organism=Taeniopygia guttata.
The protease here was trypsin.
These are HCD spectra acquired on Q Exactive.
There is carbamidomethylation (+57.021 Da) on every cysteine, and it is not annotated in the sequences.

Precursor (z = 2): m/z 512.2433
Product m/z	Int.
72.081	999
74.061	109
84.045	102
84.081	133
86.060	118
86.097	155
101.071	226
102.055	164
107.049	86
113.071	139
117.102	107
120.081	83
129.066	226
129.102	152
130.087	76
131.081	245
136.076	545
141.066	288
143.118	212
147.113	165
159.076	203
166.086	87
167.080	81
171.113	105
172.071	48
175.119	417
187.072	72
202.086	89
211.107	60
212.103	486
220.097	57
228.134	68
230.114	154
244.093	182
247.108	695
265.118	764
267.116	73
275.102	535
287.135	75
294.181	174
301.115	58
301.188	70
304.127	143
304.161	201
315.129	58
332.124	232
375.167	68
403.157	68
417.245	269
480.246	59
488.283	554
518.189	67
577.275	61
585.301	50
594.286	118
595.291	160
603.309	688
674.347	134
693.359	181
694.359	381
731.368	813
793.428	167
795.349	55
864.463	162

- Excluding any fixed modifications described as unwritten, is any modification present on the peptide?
  Negative.

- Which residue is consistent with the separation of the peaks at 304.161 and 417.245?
  Observed difference: 113.084. Matching residue: leucine or isoleucine (L/I). Residue mass: 113.084.

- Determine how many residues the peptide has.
  A total of 9 residues.

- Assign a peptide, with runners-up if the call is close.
  EYGADALER [99%]

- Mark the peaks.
  imm E-H2O 84.045
imm L/I 86.097
internal GA-CO 101.071
a1 102.055
internal GA 129.066
imm Y 136.076
internal AD-CO 159.076
y1 175.119
internal AD 187.072
internal GAD 244.093
a2 265.118
b2-H2O 275.102
y2-NH3 287.135
y2 304.161
internal GADA 315.129
b3-H2O 332.124
b4-H2O 403.157
y3 417.245
y4 488.283
b5-H2O 518.189
y5-H2O 585.301
y5 603.309
y6 674.347
y7 731.368

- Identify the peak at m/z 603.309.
  Peak m/z 603.309 -> y5: the last 5 residues (DALER), charge 1+.